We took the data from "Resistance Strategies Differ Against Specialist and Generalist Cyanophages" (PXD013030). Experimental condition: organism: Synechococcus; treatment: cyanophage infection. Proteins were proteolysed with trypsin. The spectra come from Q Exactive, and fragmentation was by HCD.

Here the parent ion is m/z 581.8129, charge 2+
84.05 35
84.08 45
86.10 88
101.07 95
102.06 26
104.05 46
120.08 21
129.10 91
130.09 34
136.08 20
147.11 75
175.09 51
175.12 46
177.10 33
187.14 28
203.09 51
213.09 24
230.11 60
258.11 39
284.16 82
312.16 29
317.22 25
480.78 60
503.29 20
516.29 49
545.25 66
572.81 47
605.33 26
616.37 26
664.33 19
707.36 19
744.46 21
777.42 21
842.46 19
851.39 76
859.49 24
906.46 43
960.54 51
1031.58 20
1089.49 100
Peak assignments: 84.05 [immonium E-18], 84.08 [immonium K-17], 86.10 [immonium L/I], 102.06 [immonium E], 104.05 [immonium M], 129.10 [y1-18], 130.09 [y1-17], 147.11 [y1], 175.09 [a2], 203.09 [b2], 317.22 [y3], 480.78 [y9(2+)], 503.29 [y5], 516.29 [y10(2+)], 572.81 [precursor-18(2+)], 616.37 [y6], 744.46 [y7], 842.46 [y8-17], 859.49 [y8], 960.54 [y9], 1031.58 [y10]
Assignment: MATDKLGEGIK, near certain, 99%
Monoisotopic mass: 1161.6064 Da | Share of listed intensity explained: 52% | Cleavages seen: 8 of 10